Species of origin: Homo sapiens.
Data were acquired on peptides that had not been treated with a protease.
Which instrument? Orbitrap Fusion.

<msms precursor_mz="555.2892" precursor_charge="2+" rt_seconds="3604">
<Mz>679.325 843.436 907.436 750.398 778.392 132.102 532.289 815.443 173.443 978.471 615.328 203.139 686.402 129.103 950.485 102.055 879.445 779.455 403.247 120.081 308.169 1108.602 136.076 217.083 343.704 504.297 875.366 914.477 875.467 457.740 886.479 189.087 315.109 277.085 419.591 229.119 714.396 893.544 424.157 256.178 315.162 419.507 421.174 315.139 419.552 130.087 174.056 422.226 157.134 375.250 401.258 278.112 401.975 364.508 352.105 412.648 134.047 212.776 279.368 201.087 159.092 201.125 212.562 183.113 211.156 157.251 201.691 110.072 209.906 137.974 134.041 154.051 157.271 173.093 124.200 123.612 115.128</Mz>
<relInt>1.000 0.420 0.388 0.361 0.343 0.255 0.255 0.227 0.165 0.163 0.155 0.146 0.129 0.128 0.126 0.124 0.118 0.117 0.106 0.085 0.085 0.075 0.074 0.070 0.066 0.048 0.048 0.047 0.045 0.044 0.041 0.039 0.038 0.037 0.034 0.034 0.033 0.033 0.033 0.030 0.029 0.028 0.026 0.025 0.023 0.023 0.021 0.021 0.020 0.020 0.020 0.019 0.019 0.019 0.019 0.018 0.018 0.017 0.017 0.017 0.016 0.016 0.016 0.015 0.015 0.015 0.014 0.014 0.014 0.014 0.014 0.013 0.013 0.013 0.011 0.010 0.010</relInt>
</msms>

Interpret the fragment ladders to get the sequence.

The precursor's neutral mass is 1108.564 Da, given m/z 555.2892 and charge 2+.

We read the b series from the N-terminus, starting from a proton (1.007):
b2 256.178: +255.171 = a gap that fits R + V (order open)
b3 403.247: +147.069 = F
b4 532.289: +129.042 = E
b5 679.325: +147.036 = M(+15.99)
b6 778.392: +99.067 = V
b7 907.436: +129.044 = E
b8 978.471: +71.035 = A
MH+ less water exceeds the last b ion by 113.09, corresponding to L/I

So far the sequence reads [255.171]FEM(+15.99)VEAL, with masses in place of the unread parts. Each L may be isoleucine.

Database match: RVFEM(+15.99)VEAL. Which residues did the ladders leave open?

255.171 = RV (calculated 255.170)
Peptide mass: 1108.559 Da (calculated).

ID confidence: 0.99
Identified fragments:
132.10 y1
203.14 y2
256.18 b2
403.25 b3
532.29 b4
679.33 b5
778.39 b6
907.44 b7
978.47 b8
615.33 b5-CH4SO
714.40 b6-CH4SO
843.44 b7-CH4SO
914.48 b8-CH4SO
375.25 a3
504.30 a4
750.40 a6
879.45 a7
950.49 a8
173.09 internal EA-CO
201.09 internal EA
201.13 internal VE-CO
229.12 internal VE
277.09 internal EM(+15.99)
424.16 internal FEM(+15.99)
102.06 immonium E
120.08 immonium F